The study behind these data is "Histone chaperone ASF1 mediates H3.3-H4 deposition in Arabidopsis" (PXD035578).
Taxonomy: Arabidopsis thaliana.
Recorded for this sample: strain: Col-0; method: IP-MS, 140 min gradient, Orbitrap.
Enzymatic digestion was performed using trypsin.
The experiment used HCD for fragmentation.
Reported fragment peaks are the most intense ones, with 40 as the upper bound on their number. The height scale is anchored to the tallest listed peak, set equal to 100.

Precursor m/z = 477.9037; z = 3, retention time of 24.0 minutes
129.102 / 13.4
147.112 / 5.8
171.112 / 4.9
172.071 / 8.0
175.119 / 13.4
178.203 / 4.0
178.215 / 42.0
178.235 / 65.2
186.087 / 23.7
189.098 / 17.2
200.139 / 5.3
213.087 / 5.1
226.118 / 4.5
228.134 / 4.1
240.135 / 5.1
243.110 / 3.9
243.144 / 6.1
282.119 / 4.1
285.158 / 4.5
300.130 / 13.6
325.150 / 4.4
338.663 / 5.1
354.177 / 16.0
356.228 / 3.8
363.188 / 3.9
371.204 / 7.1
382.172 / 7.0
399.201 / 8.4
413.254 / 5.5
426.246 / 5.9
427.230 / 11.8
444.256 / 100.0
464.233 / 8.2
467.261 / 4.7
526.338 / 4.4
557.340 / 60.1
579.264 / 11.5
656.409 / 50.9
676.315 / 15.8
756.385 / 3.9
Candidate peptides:
- KNIGLDDPDTSEK | almost certain, 99%
Molecular formula: C59H98N16O25; Calculated mass: 1430.6889 Da; Precursor error: +0.3 ppm; Explained intensity: 18%; Bond coverage: 9 of 12; Source protein: Acetyl-CoA carboxylase 1 (ACC1, Q38970); Residues: 1112-1124; Observed mass: 1430.689 Da
Fragment matches:
129.102 / 13.4 [y1-H2O]
147.112 / 5.8 [y1]
171.112 / 4.9 [unassigned]
172.071 / 8.0 [unassigned]
175.119 / 13.4 [unassigned]
178.203 / 4.0 [unassigned]
178.215 / 42.0 [unassigned]
178.235 / 65.2 [unassigned]
186.087 / 23.7 [unassigned]
189.098 / 17.2 [unassigned]
200.139 / 5.3 [unassigned]
213.087 / 5.1 [unassigned]
226.118 / 4.5 [b2-NH3]
228.134 / 4.1 [unassigned]
240.135 / 5.1 [unassigned]
243.110 / 3.9 [unassigned]
243.144 / 6.1 [b2]
282.119 / 4.1 [unassigned]
285.158 / 4.5 [unassigned]
300.130 / 13.6 [unassigned]
325.150 / 4.4 [unassigned]
338.663 / 5.1 [y6++]
354.177 / 16.0 [unassigned]
356.228 / 3.8 [b3]
363.188 / 3.9 [y3]
371.204 / 7.1 [unassigned]
382.172 / 7.0 [unassigned]
399.201 / 8.4 [unassigned]
413.254 / 5.5 [b4]
426.246 / 5.9 [unassigned]
427.230 / 11.8 [b8++]
444.256 / 100.0 [unassigned]
464.233 / 8.2 [y4]
467.261 / 4.7 [unassigned]
526.338 / 4.4 [b5]
557.340 / 60.1 [unassigned]
579.264 / 11.5 [y5]
656.409 / 50.9 [unassigned]
676.315 / 15.8 [y6]
756.385 / 3.9 [b7]
Another precursor seems to contribute: GGGQVIPTAR, charge 2, m/z 478.27; its peaks: b3 (172.071), y1 (175.119), b4 (300.130), b5 (399.201), y4 (444.256), y5 (557.340), y6 (656.409)